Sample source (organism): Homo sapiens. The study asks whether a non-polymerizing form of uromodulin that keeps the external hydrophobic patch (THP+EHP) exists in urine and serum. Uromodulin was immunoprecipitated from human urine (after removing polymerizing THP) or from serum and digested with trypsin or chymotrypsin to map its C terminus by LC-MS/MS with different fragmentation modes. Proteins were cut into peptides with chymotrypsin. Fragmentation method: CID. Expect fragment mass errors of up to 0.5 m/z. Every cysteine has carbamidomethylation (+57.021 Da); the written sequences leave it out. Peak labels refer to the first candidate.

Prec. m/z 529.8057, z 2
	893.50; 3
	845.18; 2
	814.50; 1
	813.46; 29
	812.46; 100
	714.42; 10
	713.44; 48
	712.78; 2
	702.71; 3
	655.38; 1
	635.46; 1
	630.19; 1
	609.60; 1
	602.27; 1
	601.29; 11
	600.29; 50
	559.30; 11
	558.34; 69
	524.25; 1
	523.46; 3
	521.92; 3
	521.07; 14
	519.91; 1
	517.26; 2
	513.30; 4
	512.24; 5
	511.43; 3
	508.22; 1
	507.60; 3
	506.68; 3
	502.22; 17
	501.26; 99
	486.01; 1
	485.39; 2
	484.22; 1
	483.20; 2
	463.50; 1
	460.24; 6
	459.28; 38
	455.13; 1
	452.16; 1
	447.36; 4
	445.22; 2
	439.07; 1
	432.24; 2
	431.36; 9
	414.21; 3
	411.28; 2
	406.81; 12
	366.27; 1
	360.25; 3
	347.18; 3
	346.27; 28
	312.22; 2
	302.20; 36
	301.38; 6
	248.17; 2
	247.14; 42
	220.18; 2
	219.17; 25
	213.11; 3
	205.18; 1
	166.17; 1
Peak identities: y4+ at 501.26 | y5+ +V at 600.29 | y6+ +L at 713.44 | y7+ +V at 812.46 | y7++ at 406.81 | b2+ +FV at 247.14 | b3+ +V at 346.27 | b4+ +L at 459.28 | b5+ +V at 558.34 | a2+ at 219.17 | a4+ at 431.36 | p-H2O++ at 521.07 | b4+ iso1 at 460.24 | y4+ iso1 at 502.22 | b5+ iso1 at 559.30 | y5+ iso1 at 601.29 | y6+ iso1 at 714.42 | y7+ iso1 at 813.46
Candidate peptides:
1. FVVLVPTHF (firm)
Elemental formula: C54H79N11O11; Theoretical neutral mass: 1057.5961 Da; Mass error: +0.7 ppm; Explained intensity: 82%; Species: Homo sapiens; Observed mass: 1057.597 Da; Stretches of unproven order: F1-V2, P6-F9